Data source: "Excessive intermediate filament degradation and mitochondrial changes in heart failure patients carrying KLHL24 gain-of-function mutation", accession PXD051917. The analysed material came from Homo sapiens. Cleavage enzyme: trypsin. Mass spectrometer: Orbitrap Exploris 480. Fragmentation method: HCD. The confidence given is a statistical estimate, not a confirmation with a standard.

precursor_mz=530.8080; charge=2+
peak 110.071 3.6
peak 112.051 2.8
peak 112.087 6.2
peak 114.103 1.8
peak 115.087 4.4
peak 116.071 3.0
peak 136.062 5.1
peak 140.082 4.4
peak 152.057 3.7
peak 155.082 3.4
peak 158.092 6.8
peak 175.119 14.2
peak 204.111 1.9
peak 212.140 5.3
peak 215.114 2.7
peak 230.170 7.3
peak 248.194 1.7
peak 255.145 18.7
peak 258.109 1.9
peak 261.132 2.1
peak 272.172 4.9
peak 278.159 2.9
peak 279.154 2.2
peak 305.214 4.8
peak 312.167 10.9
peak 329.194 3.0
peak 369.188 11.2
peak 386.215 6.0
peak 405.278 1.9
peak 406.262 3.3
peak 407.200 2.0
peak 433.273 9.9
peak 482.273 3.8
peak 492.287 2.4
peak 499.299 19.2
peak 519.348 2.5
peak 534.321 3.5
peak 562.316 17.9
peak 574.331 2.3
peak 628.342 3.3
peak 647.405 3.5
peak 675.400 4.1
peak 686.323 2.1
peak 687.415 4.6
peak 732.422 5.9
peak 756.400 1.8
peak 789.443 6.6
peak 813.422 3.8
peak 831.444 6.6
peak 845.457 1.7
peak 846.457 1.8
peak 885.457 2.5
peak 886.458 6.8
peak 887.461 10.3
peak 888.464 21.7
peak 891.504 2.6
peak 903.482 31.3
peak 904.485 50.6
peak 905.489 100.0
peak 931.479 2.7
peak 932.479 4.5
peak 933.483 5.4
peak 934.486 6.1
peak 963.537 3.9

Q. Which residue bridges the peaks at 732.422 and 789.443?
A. A difference of 57.021 is observed; it matches glycine (G), residue mass 57.021.

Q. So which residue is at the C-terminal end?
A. Arginine (R).

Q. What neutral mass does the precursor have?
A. 1059.601 Da, which is the difference m/z − 1.00728 multiplied by 2.

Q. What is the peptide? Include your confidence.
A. (tmtpro)-QEIGGPR, 99%

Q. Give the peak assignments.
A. imm(R-NH3) 112.087, y1-NH3 158.092, y1 175.119, y2-NH3 255.145, y2 272.172, tag ion 305.214, y3-NH3 312.167, y3 329.194, y4-NH3 369.188, y4 386.215, a1 405.278, b1 433.273, y5-NH3 482.273, y5 499.299, a2 534.321, b2 562.316, y6 628.342, a3 647.405, b3 675.400, b4 732.422, b5 789.443

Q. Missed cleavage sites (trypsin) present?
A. It has none.